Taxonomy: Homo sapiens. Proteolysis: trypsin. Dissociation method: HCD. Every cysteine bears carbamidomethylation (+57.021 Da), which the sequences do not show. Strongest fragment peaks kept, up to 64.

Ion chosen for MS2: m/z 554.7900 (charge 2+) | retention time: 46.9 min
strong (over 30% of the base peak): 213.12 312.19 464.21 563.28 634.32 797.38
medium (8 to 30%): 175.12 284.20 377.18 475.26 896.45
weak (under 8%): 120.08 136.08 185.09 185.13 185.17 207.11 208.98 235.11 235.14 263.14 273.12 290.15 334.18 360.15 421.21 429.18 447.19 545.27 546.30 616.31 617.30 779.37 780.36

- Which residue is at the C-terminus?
  Arginine (R).

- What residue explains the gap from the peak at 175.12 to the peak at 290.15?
  Delta = 115.03; match: aspartate (D) (residue mass 115.03).

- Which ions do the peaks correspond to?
  175.12 (y1), 290.15 (y2), 377.18 (y3), 464.21 (y4), 563.28 (y5), 634.32 (y6), 797.38 (y7), 896.45 (y8), 213.12 (b2), 312.19 (b3), 475.26 (b4), 546.30 (b5), 273.12 (y2-NH3), 360.15 (y3-NH3), 447.19 (y4-NH3), 545.27 (y5-H2O), 616.31 (y6-H2O), 779.37 (y7-H2O), 780.36 (y7-NH3), 185.13 (a2), 284.20 (a3), 207.11 (int YA-CO), 235.11 (int YA), 235.14 (int VY-CO), 263.14 (int VY), 334.18 (int VYA), 421.21 (int YAVS), 136.08 (immonium Y)

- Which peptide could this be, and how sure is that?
  (+42.01)-GIVYAVSSDR
Conf.: 99%

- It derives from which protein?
  Neuronal migration protein doublecortin (DCX, O43602), residues 67 to 76.

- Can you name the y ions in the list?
  y1, y2, y3, y4, y5, y6, y7 and y8.